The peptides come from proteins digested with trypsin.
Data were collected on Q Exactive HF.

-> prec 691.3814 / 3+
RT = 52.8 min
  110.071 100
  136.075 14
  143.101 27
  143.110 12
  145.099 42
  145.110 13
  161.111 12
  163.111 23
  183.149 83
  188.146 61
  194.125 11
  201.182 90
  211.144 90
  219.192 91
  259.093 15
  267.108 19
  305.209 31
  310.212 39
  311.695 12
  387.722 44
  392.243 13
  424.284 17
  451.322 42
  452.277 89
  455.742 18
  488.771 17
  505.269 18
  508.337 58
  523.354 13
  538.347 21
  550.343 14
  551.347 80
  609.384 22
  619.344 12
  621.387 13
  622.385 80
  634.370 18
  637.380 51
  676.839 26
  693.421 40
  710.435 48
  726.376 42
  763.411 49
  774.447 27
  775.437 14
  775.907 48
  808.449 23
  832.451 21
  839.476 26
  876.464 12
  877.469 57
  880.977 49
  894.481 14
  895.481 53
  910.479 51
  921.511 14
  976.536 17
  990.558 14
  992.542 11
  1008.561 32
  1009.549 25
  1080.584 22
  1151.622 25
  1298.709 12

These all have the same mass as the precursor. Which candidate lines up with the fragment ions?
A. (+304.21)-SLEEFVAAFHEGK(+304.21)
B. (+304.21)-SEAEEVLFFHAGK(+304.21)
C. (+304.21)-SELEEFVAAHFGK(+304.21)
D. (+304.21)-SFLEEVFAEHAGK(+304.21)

Option A: (+304.21)-SLEEFVAAFHEGK(+304.21). Matched b and y ions by option: 13 for A, 3 for B, 5 for C and 5 for D.

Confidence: confident
Fragment ions: 451.322 y1+, 508.337 y2+, 637.380 y3+, 387.722 y4++, 921.511 y5+, 992.542 y6+, 392.243 b1+, 634.370 b3+, 763.411 b4+, 910.479 b5+, 1009.549 b6+, 1080.584 b7+, 1151.622 b8+, 110.071 imm H, 305.209 intact tag